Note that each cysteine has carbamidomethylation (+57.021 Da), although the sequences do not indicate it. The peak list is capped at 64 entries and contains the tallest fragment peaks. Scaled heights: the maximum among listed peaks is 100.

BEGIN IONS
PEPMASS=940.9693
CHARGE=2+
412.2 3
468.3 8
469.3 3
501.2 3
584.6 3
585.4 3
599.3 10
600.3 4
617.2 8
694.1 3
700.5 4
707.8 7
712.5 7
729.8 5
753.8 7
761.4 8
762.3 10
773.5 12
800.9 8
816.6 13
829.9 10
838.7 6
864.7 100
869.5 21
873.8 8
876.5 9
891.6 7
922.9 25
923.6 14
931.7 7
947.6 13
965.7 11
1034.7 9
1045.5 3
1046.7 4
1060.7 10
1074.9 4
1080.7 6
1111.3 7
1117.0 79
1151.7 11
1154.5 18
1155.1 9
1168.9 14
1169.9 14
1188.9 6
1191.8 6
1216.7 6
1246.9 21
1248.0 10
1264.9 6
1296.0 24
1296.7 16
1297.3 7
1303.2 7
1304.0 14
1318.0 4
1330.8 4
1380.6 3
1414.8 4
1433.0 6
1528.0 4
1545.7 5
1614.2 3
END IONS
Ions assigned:
  700.5 y6
  965.7 y8
  1080.7 y9
  1151.7 y10
  1264.9 y11
  876.5 y15^2
  1318.0 b11
  1433.0 b12
  947.6 y8-H2O
  1246.9 y11-H2O
  468.3 b4-H2O
  599.3 b5-H2O
  712.5 b6-H2O
  1034.7 b9-H2O
  1414.8 b12-H2O
  1528.0 b13-H2O
  773.5 a7 or b13^2
  1248.0 y11-H2O isotope
Best candidate: EIDQMIADK(+8.01)EK(+8.01)DIMSV (near certain, 99%)
Mods: a heavy SILAC label on K9 and a heavy SILAC label on K11; Elemental formula: C66[13C]12H133N15[15N]4O29S2; Intensity explained: 22%; Backbone bonds with an ion: 8 of 15; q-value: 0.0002; Protein match: Ribosome-recycling factor (frr, A6QGF9); Protein positions: 169-184

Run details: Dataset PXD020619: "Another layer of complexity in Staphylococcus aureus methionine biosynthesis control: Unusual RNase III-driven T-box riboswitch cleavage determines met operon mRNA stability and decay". The sample was prepared from Staphylococcus aureus subsp. aureus str. Newman. Sample details: strain: Newman; material: cells; medium: chemically defined medium without methionine; treatment: methionine addition after methionine deprivation; dose: 10 mM methionine. The proteins had been digested by trypsin. Fragment m/z values are accurate only to about 0.5.